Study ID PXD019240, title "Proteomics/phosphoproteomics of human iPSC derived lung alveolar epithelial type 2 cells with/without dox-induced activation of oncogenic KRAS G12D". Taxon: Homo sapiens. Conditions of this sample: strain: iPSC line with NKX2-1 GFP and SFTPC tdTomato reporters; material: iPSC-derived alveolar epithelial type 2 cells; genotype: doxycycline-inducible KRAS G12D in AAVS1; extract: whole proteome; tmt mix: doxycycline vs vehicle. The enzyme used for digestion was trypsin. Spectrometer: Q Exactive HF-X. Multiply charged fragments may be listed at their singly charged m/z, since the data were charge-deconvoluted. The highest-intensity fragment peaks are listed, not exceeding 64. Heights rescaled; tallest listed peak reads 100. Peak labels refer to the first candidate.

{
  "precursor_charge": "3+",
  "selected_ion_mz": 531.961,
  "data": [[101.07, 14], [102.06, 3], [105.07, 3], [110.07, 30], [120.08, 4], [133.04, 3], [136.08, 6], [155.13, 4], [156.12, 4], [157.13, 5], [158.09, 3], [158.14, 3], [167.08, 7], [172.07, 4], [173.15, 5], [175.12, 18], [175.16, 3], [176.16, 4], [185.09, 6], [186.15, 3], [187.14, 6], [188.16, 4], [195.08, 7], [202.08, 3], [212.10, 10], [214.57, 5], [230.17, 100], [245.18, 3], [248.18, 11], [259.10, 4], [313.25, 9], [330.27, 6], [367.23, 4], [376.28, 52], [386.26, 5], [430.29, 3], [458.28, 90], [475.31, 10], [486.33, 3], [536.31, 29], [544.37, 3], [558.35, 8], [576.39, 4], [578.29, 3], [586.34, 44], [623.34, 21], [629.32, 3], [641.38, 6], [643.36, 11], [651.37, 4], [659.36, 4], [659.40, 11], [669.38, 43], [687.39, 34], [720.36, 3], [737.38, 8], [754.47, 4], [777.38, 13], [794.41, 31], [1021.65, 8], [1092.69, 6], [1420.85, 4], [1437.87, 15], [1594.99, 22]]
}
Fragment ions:
  101.07 imm Q
  133.04 imm C(cam)
  172.07 internal GN
  202.08 internal NS
  230.17 tag ion
  259.10 internal GNS
  376.28 y1
  430.29 a1
  458.28 b1
  536.31 y2
  558.35 a2
  586.34 b2
  623.34 y3
  659.40 a3
  669.38 b3-H2O
  687.39 b3
  720.36 y4-NH3
  737.38 y4
  777.38 y5-NH3
  794.41 y5
Putative peptide: [TMT6plex]-K[Succinyl]QTIGNSC[Carbamidomethyl]K[TMT6plex] (90%)
Modifications: a TMT 6/10/11-plex tag on the N-terminus, succinylation on K1, carbamidomethylation on C8 and a TMT 6/10/11-plex tag on K9
Chemical formula: C61[13C]8H118N16[15N]2O22S
Bond coverage: 8 of 8
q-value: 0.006
Stretches of unproven order: none